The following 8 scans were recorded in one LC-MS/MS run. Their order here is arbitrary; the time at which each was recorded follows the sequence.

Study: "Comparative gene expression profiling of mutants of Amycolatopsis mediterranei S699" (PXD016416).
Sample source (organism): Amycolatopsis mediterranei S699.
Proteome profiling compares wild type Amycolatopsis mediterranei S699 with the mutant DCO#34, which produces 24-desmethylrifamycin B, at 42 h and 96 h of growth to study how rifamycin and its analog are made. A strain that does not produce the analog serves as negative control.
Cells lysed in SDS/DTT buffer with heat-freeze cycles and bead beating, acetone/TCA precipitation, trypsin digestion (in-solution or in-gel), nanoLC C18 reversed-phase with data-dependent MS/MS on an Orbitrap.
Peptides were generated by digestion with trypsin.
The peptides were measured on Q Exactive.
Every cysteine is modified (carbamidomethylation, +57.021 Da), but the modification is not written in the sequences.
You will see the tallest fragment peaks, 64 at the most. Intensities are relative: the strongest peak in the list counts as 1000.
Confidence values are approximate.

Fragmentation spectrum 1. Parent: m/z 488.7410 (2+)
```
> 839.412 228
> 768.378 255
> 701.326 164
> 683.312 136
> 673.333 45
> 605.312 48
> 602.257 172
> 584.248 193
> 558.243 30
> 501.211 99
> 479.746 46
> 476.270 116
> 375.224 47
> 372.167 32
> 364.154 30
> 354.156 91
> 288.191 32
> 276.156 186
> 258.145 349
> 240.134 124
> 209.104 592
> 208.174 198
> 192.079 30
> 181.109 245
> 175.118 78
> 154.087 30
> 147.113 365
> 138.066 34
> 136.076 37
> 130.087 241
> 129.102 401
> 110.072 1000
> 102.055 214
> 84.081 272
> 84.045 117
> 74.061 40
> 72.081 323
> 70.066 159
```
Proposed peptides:
1) HAYETVEK	99%
Annotated peaks: y1 (147.11), y2 (276.16), y3 (375.22), y4 (476.27), y5 (605.31), y6 (768.38), y7 (839.41), b2 (209.10), b3 (372.17), b4 (501.21), b5 (602.26), b6 (701.33), y1-H2O (129.10), y1-NH3 (130.09), y2-H2O (258.15), b3-H2O (354.16), b5-H2O (584.25), b6-H2O (683.31), a2 (181.11), a6 (673.33), internal-AYE (364.15), imm V (72.08), imm T (74.06), imm E-H2O (84.05), imm K-NH3 (84.08), imm E (102.06), imm H (110.07), imm Y (136.08)
RT (min): 21.5

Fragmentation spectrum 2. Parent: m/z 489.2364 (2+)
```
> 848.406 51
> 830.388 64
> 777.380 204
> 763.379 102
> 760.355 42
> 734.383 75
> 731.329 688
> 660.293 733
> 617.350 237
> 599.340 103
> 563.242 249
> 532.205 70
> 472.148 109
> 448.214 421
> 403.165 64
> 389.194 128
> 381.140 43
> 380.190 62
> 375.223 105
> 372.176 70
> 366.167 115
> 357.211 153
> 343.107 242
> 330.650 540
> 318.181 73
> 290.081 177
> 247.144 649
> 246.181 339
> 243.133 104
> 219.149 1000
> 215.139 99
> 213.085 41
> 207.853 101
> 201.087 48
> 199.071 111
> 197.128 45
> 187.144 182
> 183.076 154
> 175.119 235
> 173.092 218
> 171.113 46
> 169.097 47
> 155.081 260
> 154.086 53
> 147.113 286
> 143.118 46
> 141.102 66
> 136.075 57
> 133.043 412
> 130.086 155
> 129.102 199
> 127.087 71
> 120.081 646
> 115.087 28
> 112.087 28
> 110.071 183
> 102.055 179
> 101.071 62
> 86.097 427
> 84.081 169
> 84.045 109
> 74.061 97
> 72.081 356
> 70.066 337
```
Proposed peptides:
1) FVAPDGSER	95%
Annotated peaks: y1 (175.12), y4 (448.21), y5 (563.24), y6 (660.29), y6++ (330.65), y7 (731.33), y7++ (366.17), b2 (247.14), b3 (318.18), a2 (219.15), internal-AP-CO (141.10), internal-VA-CO (143.12), internal-AP (169.10), internal-VA (171.11), internal-PD (213.09), imm P (70.07), imm V (72.08), imm E-H2O (84.05), imm E (102.06), imm R-NH3 (112.09), imm F (120.08)
RT (min): 27.5

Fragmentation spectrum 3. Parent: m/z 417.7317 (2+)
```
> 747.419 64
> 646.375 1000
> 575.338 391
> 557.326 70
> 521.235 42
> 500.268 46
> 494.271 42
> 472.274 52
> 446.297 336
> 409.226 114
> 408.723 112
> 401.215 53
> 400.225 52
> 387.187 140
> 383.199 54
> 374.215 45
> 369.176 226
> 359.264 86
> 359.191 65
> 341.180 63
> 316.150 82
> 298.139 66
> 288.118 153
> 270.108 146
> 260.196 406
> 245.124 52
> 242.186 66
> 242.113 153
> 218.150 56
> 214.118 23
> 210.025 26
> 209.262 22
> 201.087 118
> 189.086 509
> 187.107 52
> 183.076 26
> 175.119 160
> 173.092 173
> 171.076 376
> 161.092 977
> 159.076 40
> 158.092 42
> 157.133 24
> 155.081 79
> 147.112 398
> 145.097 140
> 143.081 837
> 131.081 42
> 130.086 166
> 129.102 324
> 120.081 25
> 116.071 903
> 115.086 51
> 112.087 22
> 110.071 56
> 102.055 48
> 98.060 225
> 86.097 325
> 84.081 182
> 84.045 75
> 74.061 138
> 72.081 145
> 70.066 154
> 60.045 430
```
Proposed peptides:
1) STAESVLK	99%
Annotated peaks: y1 (147.11), y2 (260.20), y3 (359.26), y4 (446.30), y5 (575.34), y6 (646.38), y7 (747.42), y7++ (374.22), b2 (189.09), y1-H2O (129.10), y1-NH3 (130.09), y2-H2O (242.19), y5-H2O (557.33), b2-H2O (171.08), b3-H2O (242.11), a1 (60.05), a2 (161.09), p-H2O++ (408.72), internal-TA-CO (145.10), internal-TA-H2O (155.08), internal-TA (173.09), internal-AE-H2O (183.08), internal-SV (187.11), internal-AE (201.09), internal-AES-H2O (270.11), internal-AES (288.12), internal-ESV-H2O (298.14), internal-ESV (316.15), internal-AESV (387.19), imm V (72.08), imm T (74.06), imm E-H2O (84.05), imm K-NH3 (84.08), imm L/I (86.10), imm E (102.06), p-H2O++ isotope (409.23)
RT (min): 32.2

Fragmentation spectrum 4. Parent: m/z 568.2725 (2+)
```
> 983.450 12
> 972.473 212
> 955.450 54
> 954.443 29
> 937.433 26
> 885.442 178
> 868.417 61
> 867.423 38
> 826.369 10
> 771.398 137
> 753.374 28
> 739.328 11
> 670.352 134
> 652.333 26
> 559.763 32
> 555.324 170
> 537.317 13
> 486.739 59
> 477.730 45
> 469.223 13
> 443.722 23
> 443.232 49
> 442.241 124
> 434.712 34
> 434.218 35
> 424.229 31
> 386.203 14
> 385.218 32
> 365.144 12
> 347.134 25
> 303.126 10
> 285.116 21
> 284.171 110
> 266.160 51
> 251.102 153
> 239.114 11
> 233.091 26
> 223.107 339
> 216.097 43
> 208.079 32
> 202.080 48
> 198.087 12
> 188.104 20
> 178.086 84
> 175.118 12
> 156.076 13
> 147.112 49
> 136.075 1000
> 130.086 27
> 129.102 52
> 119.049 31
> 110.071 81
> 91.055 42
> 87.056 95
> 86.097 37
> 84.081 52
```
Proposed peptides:
1) YSNTDLGTHK	99%
Annotated peaks: y1 (147.11), y2 (284.17), y3 (385.22), y4 (442.24), y5 (555.32), y6 (670.35), y7 (771.40), y7++ (386.20), y8 (885.44), y9 (972.47), y9++ (486.74), b2 (251.10), b3 (365.14), y1-H2O (129.10), y1-NH3 (130.09), y2-H2O (266.16), y4-H2O (424.23), y5-H2O (537.32), y6-H2O (652.33), y8-H2O (867.42), y8-NH3 (868.42), y8-H2O++ (434.22), y8-NH3++ (434.71), y9-NH3 (955.45), y9-H2O++ (477.73), b2-H2O (233.09), b3-H2O (347.13), a2 (223.11), p-NH3++ (559.76), internal-NT-CO (188.10), internal-NT-H2O (198.09), internal-SN (202.08), internal-NT (216.10), internal-TH (239.11), imm K-NH3 (84.08), imm L/I (86.10), imm N (87.06), imm H (110.07), imm Y (136.08)
RT (min): 28.3

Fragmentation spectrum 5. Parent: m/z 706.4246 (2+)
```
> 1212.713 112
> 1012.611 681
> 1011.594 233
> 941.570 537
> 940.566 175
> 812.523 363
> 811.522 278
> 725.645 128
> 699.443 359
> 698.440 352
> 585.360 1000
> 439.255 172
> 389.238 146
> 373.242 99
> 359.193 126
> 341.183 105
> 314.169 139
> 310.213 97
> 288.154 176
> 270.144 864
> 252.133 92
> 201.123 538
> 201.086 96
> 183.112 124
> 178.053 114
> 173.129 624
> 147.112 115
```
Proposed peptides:
1) ISSLAELLPVLEK	99%
Annotated peaks: y1 (147.11), y3 (389.24), y5 (585.36), y6 (698.44), y7 (811.52), y8 (940.57), y9 (1011.59), b2 (201.12), b3 (288.15), b2-H2O (183.11), b3-H2O (270.14), a2 (173.13), internal-AE (201.09), internal-LPV (310.21), internal-LAE (314.17), internal-SSLA (359.19), internal-PVLE (439.26)
RT (min): 55.3

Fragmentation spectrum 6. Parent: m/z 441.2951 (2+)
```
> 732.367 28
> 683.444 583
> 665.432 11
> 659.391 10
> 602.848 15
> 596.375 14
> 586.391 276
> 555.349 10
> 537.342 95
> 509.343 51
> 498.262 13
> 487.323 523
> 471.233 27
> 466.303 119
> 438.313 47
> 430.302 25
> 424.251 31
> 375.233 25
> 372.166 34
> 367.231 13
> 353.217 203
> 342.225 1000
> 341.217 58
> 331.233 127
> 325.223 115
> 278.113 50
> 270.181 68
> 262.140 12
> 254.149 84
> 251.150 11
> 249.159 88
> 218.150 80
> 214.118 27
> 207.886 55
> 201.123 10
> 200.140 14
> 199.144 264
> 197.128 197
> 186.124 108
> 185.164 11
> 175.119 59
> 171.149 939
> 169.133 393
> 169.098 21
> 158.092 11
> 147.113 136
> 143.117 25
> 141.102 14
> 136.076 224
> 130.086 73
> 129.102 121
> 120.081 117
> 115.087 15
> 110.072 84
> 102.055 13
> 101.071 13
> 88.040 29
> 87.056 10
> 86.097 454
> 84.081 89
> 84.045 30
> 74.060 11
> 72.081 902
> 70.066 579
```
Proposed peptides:
1) VVPVGVLAK	99%
Annotated peaks: y1 (147.11), y2 (218.15), y3 (331.23), y4 (430.30), y5 (487.32), y6 (586.39), y7 (683.44), y7++ (342.23), b2 (199.14), y1-H2O (129.10), y1-NH3 (130.09), y2-H2O (200.14), y2-NH3 (201.12), a2 (171.15), internal-VP-CO (169.13), internal-VP (197.13), internal-PVG (254.15), internal-GVL (270.18), internal-GVLA (341.22), internal-VPVG (353.22), internal-PVGVL (466.30), internal-PVGVLA (537.34), imm P (70.07), imm V (72.08), imm K-NH3 (84.08), imm L/I (86.10)
RT (min): 35.6

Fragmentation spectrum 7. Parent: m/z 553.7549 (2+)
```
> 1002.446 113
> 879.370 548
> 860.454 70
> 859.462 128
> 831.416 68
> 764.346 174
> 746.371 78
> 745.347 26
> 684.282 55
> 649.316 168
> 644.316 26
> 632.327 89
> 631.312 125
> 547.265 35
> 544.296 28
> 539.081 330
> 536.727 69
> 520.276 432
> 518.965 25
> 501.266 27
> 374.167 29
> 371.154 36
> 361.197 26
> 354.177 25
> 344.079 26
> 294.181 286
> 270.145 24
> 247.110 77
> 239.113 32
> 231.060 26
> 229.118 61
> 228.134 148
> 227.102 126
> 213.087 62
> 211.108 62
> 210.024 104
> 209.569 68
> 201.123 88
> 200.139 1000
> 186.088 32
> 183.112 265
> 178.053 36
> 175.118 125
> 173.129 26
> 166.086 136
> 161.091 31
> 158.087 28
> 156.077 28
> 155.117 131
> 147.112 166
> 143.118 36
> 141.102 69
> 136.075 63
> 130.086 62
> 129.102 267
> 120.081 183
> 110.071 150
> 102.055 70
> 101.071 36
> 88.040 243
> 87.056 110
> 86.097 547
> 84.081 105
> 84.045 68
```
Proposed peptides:
1) NLDDEPEFK	99%
Annotated peaks: y1 (147.11), y2 (294.18), y4 (520.28), y5 (649.32), y6 (764.35), y7 (879.37), b2 (228.13), b6 (684.28), y1-H2O (129.10), y1-NH3 (130.09), y5-H2O (631.31), y6-NH3++ (374.17), b2-NH3 (211.11), a1 (87.06), a2 (200.14), internal-LD-CO (201.12), internal-EP (227.10), internal-LD (229.12), internal-DD (231.06), imm E-H2O (84.05), imm K-NH3 (84.08), imm L/I (86.10), imm D (88.04), imm E (102.06), imm F (120.08)
RT (min): 39.3

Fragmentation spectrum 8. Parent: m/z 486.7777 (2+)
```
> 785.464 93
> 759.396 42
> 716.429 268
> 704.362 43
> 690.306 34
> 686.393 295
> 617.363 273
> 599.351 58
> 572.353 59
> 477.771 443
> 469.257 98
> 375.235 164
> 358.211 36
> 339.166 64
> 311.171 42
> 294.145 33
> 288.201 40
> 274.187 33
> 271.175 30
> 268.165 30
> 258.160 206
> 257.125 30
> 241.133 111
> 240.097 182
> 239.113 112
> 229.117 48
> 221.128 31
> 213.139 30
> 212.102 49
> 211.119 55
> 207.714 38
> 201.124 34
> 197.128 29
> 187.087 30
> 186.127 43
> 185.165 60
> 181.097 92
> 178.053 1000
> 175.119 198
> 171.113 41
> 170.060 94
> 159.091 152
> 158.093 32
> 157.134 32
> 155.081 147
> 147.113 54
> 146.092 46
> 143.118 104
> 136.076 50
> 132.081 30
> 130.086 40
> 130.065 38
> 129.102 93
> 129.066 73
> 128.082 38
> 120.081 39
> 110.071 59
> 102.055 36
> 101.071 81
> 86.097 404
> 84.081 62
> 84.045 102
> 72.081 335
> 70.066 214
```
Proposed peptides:
1) QQVELSLR	99%
Annotated peaks: y1 (175.12), y2 (288.20), y3 (375.24), y5 (617.36), y6 (716.43), b2 (257.13), y1-NH3 (158.09), y2-NH3 (271.18), y3-NH3 (358.21), y5-H2O (599.35), b2-H2O (239.11), b2-NH3 (240.10), b3-NH3 (339.17), a1 (101.07), p-H2O++ (477.77), imm V (72.08), imm E-H2O (84.05), imm L/I (86.10), imm E (102.06)
RT (min): 34.2